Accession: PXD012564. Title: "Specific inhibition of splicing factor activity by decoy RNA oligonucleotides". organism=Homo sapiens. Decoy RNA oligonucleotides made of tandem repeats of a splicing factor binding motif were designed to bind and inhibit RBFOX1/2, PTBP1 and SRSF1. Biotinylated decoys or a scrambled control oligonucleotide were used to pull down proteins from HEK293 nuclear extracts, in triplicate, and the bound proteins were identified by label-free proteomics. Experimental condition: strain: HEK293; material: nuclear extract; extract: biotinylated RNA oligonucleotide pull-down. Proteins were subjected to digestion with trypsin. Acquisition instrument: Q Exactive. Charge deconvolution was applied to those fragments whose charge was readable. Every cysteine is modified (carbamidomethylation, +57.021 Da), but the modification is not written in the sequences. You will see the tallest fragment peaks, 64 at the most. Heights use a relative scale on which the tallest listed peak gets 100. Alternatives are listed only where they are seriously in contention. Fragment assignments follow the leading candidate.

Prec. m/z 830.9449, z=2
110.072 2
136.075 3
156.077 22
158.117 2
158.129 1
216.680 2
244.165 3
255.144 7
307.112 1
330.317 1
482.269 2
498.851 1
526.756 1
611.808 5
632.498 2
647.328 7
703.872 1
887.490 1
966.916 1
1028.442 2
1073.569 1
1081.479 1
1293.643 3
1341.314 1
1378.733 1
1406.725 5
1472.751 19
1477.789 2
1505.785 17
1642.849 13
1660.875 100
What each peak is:
mz,ion
156.077,y1
255.144,y2
482.269,b4
526.756,b10(2+)
611.808,b12(2+)
1293.643,b13
647.328,b13(2+)
1406.725,b14
703.872,b14(2+)
1505.785,b15
1378.733,a14
1660.875,parent
110.072,imm(H)
Proposed peptides:
#1 RPLDDGVGNQLGALVH [leaning]
Observed mass: 1659.875 Da